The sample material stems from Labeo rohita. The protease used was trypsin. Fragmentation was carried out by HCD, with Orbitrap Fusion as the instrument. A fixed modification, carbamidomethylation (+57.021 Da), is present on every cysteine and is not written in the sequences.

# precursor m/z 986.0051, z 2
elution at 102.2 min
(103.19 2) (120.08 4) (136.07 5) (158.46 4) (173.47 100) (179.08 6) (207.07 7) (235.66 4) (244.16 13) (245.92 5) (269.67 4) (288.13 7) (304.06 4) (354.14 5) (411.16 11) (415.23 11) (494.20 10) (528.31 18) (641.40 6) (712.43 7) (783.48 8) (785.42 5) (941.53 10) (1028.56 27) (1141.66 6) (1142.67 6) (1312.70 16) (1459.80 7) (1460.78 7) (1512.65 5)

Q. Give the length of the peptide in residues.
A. Residues: 19.

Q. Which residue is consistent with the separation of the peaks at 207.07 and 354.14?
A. Between the peaks lies a gap of 147.07, matching phenylalanine (F), for which the residue mass is 147.07.

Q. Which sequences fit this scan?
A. {"(+43.01)-YFGTFGNLSSAAAILGNPK": 0.90}

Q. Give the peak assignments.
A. y11 1028.56, y5 528.31, y14 1312.70, y2 244.16, b3 411.16, y4 415.23, y10 941.53, b4-18 494.20, y8 783.48, y7 712.43, y15 1459.80, b1 207.07, a1 179.08, y12 M+1 1142.67, y12 1141.66, y6 641.40, b2 354.14, Y immonium 136.07, F immonium 120.08

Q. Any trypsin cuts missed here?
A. None present.

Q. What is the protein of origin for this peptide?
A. GATOR complex protein NPRL3 (ROHU_017592, A0A498NFT9), residues 41 to 59.

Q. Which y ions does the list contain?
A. y2, y4, y5, y6, y7, y8, y10, y11, y12, y14 and y15.

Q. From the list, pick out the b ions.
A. b1, b2 and b3.